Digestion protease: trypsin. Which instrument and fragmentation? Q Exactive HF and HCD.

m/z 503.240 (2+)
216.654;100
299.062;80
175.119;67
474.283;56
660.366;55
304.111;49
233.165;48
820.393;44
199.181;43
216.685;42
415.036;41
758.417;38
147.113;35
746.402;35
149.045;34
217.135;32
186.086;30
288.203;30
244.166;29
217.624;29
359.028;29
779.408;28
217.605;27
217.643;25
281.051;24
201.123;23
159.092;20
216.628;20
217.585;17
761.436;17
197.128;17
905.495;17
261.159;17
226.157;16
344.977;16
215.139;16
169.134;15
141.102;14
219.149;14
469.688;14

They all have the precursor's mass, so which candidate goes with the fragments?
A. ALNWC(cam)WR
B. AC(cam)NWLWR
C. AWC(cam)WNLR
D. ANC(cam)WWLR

D = ANC(cam)WWLR.

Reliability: very strong
What each peak is:
ion	m/z
imm W	159.092
y1	175.119
b2	186.086
y2	288.203
y3	474.283
y4	660.366
y5	820.393